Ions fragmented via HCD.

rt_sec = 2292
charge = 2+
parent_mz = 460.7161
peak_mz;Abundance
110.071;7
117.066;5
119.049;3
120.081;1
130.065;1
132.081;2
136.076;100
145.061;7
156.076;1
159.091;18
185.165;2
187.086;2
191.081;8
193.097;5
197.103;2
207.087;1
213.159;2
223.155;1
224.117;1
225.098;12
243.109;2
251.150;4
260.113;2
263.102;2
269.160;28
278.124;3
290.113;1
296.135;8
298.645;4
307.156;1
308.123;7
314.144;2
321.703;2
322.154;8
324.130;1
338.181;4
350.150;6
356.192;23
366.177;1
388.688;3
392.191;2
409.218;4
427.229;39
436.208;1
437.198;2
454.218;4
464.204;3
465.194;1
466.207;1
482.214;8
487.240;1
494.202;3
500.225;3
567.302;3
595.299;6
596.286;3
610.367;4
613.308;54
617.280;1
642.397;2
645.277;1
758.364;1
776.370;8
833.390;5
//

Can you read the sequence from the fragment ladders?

With m/z 460.7161 and charge 2+, the precursor has a neutral mass of 919.418 Da.

From a start of water plus a proton (19.018), the y ions read from the C-terminal end:
y2 269.160: +250.142 = possibly H + L/I (order not shown)
y3 356.192: +87.032 = S
y4 427.229: +71.037 = A
y5 613.308: +186.079 = W
y6 776.370: +163.062 = Y
y7 833.390: +57.020 = G
From the last y ion to the intact peptide (MH+): 87.03 = S

From the N-terminus, the b series, with one proton (1.007) as its origin:
b2 145.061: +144.054 = possibly G + S (order not shown)
b3 308.123: +163.062 = Y
b4 494.202: +186.079 = W

These steps get as far as SGYWAS<gap 250.142>, leaving the gaps open.

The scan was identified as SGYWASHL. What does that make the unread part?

250.142 Da is HL, whose residues add up to 250.143.
The whole peptide comes to 919.419 Da, against 919.418 measured.

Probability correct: 99%
Assigned peaks:
imm Y: 136.076
y5+: 613.308
y4+: 427.229
y2+: 269.160
y3+: 356.192
imm W: 159.091
internal SH: 225.098
y6+: 776.370
internal ASH: 296.135
internal YW-CO: 322.154
internal WASH: 482.214
imm H: 110.071
b3+: 308.123
b2+: 145.061
y5-H2O+: 595.299
internal YW: 350.150
y7+: 833.390
a2+: 117.066
y4-H2O+: 409.218
y2-H2O+: 251.150
y3-H2O+: 338.181
y6++: 388.688
internal ASH-H2O: 278.124
b4+: 494.202
internal SH-CO: 197.103
a4+: 466.207
b3-H2O+: 290.113
y5++: 307.156
internal SH-H2O: 207.087
y6-H2O+: 758.364